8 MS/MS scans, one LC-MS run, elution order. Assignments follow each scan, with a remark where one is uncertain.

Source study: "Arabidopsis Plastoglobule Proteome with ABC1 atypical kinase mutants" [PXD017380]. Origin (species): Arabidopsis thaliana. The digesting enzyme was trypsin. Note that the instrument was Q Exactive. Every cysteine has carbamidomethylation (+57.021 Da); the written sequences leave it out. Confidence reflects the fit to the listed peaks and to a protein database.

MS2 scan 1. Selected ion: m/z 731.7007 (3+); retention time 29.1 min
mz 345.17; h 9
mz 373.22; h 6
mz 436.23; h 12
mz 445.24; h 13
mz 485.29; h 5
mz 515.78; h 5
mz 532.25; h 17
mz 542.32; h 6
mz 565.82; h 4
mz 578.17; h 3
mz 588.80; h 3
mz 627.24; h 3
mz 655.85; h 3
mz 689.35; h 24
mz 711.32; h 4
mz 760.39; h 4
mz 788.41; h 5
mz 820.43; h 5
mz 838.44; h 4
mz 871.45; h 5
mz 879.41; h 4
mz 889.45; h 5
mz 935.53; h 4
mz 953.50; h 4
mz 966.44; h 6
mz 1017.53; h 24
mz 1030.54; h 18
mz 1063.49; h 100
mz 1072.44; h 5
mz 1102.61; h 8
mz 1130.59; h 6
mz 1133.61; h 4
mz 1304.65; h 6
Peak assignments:
- 879.41: y8
- 966.44: y9
- 1063.49: y10
- 532.25: y10++
- 588.80: y11++
- 1304.65: y12
- 485.29: b5
- 542.32: b6
- 689.35: b7
- 345.17: b7++
- 788.41: b8
- 889.45: b9
- 445.24: b9++
- 1017.53: b10
- 1130.59: b11
- 871.45: b9-H2O
- 436.23: b9-H2O++
- 1102.61: a11
Candidate sequences:
1) RGSALGM(ox)VTQLPSNDETSVSK - fairly high, 90%

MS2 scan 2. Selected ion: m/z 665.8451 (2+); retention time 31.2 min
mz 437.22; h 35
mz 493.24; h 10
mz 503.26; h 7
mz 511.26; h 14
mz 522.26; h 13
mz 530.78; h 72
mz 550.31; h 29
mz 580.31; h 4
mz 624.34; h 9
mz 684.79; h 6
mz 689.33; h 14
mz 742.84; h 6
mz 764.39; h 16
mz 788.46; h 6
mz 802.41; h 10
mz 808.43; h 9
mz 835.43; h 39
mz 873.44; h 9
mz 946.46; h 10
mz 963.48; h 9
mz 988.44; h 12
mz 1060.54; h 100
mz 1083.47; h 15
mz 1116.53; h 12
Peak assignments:
- 437.22: y4
- 550.31: y5
- 764.39: y7
- 835.43: y8
- 963.48: y9
- 1060.54: y10
- 530.78: y10++
- 580.31: y11++
- 946.46: y9-NH3
- 522.26: y10-NH3++
- 624.34: internal PQAVDL
Candidate sequences:
1) GNVPQAVDLPSPH - high, 99%

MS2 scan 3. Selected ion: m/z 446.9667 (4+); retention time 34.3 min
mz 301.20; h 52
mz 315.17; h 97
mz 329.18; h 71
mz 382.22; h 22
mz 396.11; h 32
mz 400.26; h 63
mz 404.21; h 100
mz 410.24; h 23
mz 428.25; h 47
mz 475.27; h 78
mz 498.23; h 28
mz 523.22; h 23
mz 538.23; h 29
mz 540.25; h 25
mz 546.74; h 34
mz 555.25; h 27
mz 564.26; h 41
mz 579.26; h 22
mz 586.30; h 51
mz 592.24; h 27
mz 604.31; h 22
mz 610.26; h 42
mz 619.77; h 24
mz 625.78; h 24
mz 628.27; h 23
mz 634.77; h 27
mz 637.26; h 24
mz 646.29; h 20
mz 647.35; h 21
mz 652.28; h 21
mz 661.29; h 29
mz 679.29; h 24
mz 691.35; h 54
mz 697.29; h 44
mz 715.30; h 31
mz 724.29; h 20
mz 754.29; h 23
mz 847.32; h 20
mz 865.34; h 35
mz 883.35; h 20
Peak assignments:
- 475.27: y4
- 604.31: y5
- 691.35: y6
- 679.29: y12++
- 315.17: b4
- 428.25: b5
- 652.28: b7
- 586.30: y5-H2O
- 634.77: y11-H2O++
- 410.24: b5-H2O
- 396.11: internal E(al)NQ
Candidate sequences:
1) VSAGLAENQSLSEAWAK + an aluminium ion in place of three protons (+23.958 Da) (site open) - low, 40%
2) something unlisted - low, 60%

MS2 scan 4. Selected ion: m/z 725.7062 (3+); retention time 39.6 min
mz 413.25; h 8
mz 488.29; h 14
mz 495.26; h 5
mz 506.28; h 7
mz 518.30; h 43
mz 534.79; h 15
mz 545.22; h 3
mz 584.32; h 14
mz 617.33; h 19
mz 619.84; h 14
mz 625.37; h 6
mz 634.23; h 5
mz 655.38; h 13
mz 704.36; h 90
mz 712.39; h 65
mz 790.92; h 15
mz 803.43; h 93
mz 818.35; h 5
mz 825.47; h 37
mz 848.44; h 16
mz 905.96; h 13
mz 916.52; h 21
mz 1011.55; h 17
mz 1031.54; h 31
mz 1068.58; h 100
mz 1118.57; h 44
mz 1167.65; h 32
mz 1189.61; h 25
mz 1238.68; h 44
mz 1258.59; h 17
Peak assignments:
- 488.29: y4
- 617.33: y5
- 704.36: y6
- 803.43: y7
- 916.52: y8
- 1031.54: y9
- 1118.57: y10
- 1189.61: y11
- 625.37: b7
- 712.39: b8
- 1258.59: b14
- 495.26: b6-NH3
Candidate sequences:
1) GQAAIALSSGEASDIVSEELAR isolated at M+1 - fairly high, 90%

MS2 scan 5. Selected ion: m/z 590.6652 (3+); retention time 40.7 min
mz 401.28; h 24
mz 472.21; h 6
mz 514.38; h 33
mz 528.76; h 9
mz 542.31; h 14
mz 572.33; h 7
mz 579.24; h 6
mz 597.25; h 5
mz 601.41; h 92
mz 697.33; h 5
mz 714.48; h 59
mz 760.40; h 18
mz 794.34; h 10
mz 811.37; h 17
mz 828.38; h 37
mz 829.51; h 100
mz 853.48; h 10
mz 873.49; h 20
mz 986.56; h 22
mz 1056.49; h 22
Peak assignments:
- 514.38: y4
- 601.41: y5
- 714.48: y6
- 829.51: y7
- 472.21: b4
- 828.38: b7
- 1056.49: b9
- 528.76: b9++
- 697.33: b6-NH3
- 811.37: b7-NH3
Candidate sequences:
1) NNDKLENIDLSLLLR - fairly high, 90%

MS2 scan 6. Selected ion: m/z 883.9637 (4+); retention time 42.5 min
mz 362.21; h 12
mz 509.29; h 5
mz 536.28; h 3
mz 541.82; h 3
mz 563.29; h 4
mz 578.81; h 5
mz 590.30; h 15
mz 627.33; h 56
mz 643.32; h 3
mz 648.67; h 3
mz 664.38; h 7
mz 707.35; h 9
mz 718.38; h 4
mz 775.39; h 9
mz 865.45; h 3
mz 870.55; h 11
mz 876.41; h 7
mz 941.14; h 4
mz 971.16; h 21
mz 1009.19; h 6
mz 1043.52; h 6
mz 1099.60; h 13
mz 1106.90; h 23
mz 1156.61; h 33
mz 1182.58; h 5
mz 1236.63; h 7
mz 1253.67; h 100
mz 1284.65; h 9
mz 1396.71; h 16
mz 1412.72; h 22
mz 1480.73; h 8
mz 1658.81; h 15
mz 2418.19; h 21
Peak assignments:
- 590.30: y4
- 718.38: y5
- 1156.61: y9
- 578.81: y9++
- 1253.67: y10
- 627.33: y10++
- 707.35: y11++
- 865.45: y22+++
- 1412.72: y24++
- 971.16: y25+++
- 1106.90: y28+++
- 362.21: b3
- 1396.71: b12
- 1236.63: y10-NH3
- 536.28: internal PPNIN
- 664.38: internal PPNINK
Candidate sequences:
1) TLFFLSDDSTLRPVAIELTCPPNINKPQW(diox)K - very low, 35%
2) something unlisted - medium, 65%

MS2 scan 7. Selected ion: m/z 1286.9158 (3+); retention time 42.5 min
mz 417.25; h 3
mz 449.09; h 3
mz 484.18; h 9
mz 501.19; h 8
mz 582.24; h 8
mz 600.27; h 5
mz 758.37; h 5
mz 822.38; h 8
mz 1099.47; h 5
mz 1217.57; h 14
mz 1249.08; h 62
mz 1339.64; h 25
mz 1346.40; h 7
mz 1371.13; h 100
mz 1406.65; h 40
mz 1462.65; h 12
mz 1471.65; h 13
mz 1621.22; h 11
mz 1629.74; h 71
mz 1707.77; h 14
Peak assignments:
- 822.38: y6
- 1707.77: y14
- 1249.08: y21++
- 1371.13: y23++
- 1406.65: y24++
- 1629.74: y28++
- 501.19: b4
- 600.27: b5
- 758.37: y6-CH4SO
- 1462.65: y25-NH3++
- 1621.22: y28-NH3++
- 484.18: b4-NH3
- 582.24: b5-H2O
- 1099.47: b10-H2O
Candidate sequences:
1) QDQEVSTEEAPFPSLFSEEGEDLDKIDEM(ox)EEIR isolated at M+1 - low, 60%
2) something unlisted - low, 40%

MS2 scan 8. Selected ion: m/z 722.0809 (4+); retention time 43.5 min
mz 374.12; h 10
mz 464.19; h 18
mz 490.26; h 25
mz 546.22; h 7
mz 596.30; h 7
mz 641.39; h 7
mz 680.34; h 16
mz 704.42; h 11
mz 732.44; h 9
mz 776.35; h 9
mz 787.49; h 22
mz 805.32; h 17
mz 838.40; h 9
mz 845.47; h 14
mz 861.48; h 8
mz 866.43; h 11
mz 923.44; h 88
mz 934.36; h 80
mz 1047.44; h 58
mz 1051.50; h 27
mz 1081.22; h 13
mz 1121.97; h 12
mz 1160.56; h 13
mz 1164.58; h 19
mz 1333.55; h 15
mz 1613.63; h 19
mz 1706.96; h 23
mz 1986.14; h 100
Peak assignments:
- 490.26: y4
- 680.34: y5
- 866.43: y6
- 923.44: y7
- 1051.50: y8
- 1164.58: y9
- 464.19: b3
- 805.32: b6
- 934.36: b7
- 1047.44: b8
- 374.12: internal DEE
Candidate sequences:
1) HYYPDEELITSDEELQGWW(kyn)SEVR - low, 40%
2) something unlisted - low, 60%